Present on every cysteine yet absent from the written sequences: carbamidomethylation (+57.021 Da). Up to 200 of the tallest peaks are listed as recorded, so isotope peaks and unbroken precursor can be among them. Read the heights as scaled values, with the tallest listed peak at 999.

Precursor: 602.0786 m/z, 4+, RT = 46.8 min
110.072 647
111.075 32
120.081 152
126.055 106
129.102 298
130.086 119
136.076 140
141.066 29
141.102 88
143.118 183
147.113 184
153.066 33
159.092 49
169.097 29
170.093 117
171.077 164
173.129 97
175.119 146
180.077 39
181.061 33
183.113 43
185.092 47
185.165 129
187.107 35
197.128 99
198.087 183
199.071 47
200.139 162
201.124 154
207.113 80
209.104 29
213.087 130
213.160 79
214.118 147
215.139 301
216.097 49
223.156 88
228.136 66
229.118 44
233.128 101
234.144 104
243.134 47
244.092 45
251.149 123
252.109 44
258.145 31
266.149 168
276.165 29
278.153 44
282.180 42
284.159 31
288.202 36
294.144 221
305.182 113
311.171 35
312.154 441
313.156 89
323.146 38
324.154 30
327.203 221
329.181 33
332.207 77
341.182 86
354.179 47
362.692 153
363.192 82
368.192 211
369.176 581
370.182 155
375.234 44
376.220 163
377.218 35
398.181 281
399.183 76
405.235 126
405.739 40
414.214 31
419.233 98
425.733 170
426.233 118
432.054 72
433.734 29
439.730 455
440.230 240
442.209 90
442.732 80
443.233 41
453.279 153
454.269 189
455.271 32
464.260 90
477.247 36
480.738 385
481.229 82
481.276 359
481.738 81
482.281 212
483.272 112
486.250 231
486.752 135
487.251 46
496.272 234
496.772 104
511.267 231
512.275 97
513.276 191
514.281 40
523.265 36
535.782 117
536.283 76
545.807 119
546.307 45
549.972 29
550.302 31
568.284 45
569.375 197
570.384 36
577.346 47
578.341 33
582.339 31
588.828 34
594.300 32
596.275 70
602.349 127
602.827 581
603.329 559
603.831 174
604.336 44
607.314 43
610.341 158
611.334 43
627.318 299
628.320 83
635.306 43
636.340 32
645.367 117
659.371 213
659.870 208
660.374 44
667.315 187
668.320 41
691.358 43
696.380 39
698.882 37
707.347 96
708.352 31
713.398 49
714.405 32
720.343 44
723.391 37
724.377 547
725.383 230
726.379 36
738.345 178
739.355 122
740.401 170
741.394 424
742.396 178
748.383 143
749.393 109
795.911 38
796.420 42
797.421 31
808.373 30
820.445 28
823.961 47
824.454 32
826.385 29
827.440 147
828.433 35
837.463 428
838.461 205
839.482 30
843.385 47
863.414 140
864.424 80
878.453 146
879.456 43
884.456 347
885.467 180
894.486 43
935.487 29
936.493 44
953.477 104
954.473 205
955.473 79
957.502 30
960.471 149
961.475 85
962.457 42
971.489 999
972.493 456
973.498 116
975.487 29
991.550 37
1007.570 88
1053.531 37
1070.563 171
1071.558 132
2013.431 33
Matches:
1. QSLGIPYHIVNIVSGSLNHAASK (0.99)
Mods: none | Elemental formula: C107H173N31O32 | Calculated mass: 2404.2863 Da | Share of listed intensity explained: 57% | Bonds covered: 16 of 22 | From protein: Serine--tRNA ligase, cytoplasmic (SARS1, P49591) | Organism: Homo sapiens
Matched peaks: 971.489 y10; 110.072 H immonium; 369.176 b4-17; 724.377 int(PYHIVN); 972.493 y10 isotope; 439.730 b8-18^2; 312.154 b3-17; 741.394 b7-18; 481.276 b5-18; 884.456 y9; 627.318 y6; 129.102 y1-18; 398.181 int(PYH); 440.230 b8-18^2 isotope; 496.272 b9-18^2; 486.250 y10^2; 511.267 int(IPYH); 725.383 int(PYHIVN) isotope; 327.203 int(IVN); 659.371 b12-18^2; 482.281 b5-18 isotope; 368.192 b4-18; 659.870 b12-18^2 isotope; 954.473 y10-17; 513.276 y5; 147.113 y1; 198.087 b2-18; 742.396 b7-18 isotope; 1070.563 y11; 740.401 y7; 376.220 y4; 200.139 int(NI-28); 370.182 b4-17 isotope; 201.124 int(SL); 827.440 y8; 214.118 int(VN); 878.453 b8-18; 136.076 Y immonium; 486.752 y10^2 isotope; 1071.558 y11 isotope; 185.165 int(IV-28); 251.149 int(HI); 545.807 b10-18^2; 130.086 y1-17; 535.782 y11^2; 973.498 y10 2nd isotope; 305.182 y3; 953.477 y10-18; 496.772 b9-18^2 isotope; 234.144 y2; 173.129 int(SL-28); 512.275 int(IPYH) isotope; 464.260 int(HIVN); 313.156 b3-17 isotope; 223.156 int(HI-28); 628.320 y6 isotope; 442.732 y9^2; 955.473 y10-17 isotope; 213.160 int(IV); 536.283 y11^2 isotope; 399.183 int(PYH) isotope; 228.136 int(NI); 216.097 b2; 823.961 y16^2; 199.071 b2-17; 487.251 y10^2 2nd isotope; 546.307 b10-18^2 isotope; 252.109 int(NH); 660.374 b12-18^2 2nd isotope; 183.113 int(SL-18); 879.456 b8-18 isotope; 443.233 y9^2 isotope; 514.281 y5 isotope; 323.146 int(NHA); 991.550 b9-18; 1053.531 y11-17; 698.882 y14^2; 477.247 y10-18^2; 187.107 int(VS); 311.171 b3-18; 329.181 b3; 111.075 H immonium isotope; 636.340 y18^3; 258.145 int(SLG); 414.214 int(YHI); 169.097 int(VS-18); 433.734 y9-18^2; 209.104 int(HA)

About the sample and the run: organism=Homo sapiens. The method of fragmentation was HCD.